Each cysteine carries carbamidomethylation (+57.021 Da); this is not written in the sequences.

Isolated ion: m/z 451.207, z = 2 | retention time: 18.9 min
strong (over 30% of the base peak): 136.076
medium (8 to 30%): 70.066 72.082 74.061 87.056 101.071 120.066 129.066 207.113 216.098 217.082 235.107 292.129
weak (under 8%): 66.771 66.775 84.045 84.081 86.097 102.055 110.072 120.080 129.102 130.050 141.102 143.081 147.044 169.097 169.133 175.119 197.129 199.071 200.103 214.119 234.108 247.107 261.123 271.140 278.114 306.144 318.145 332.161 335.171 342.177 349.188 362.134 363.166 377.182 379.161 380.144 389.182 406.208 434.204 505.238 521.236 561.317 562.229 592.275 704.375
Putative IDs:
1. GAYAAAYNT (prob. 0.99)
Molecular formula: C40H56N10O14 | Share of listed intensity explained: 76% | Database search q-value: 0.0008 | Termini: one end was not made by the enzyme
Marked peaks: 136.076: immonium Y, 101.071: a2+, 120.066: y1+, 216.098: y2-H2O+, 207.113: int. AY-CO, 217.082: y2-NH3+, 87.056: immonium N, 235.107: int. AY, 129.066: b2+, 74.061: immonium T, 292.129: b3+, 306.144: int. AYA, 379.161: y3-H2O+, 214.119: int. AAA, 380.144: y3-NH3+, 278.114: int. YN, 102.055: y1-H2O+, 234.108: y2+, 143.081: int. AA, 377.182: int. AYAA, 521.236: y5-H2O+, 434.204: b5+, 406.208: a5+, 335.171: a4+, 363.166: b4+, 505.238: b6+, 592.275: y6-H2O+

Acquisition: In terms of species, the sample is from Caulobacter vibrioides. Experimental condition: strain: NA1000 derivative; material: cells; extract: anti-FLAG co-immunoprecipitation after formaldehyde crosslinking. Peptides were produced with trypsin as the protease. Instrument: Q Exactive Plus (fragmentation by HCD).